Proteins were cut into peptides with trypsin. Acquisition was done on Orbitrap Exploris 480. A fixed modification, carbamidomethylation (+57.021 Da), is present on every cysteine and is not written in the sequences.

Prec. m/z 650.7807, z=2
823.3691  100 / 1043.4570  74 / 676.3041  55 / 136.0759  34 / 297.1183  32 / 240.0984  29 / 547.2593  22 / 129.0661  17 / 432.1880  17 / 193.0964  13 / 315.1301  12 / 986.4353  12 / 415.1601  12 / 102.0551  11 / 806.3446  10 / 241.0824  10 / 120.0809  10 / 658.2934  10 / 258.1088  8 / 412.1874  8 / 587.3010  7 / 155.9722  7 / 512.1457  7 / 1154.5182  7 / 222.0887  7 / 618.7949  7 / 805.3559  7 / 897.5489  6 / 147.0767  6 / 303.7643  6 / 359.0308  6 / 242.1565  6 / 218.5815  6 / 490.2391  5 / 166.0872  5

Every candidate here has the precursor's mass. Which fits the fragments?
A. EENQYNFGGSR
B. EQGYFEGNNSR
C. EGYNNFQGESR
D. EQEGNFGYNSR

Answer: B, EQGYFEGNNSR. Tally of matched b and y ions: 0 for A, 9 for B, 0 for C and 2 for D.

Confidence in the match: 99%
Marked peaks:
102.0551 a1
120.0809 Imm-F
136.0759 Imm-Y
240.0984 b2-H2O
241.0824 b2-NH3
258.1088 b2
297.1183 b3-H2O
315.1301 b3
412.1874 y7++
415.1601 internal EGNN
490.2391 y4
547.2593 y5
658.2934 y6-H2O
676.3041 y6
805.3559 y7-H2O
806.3446 y7-NH3
823.3691 y7
986.4353 y8
1043.4570 y9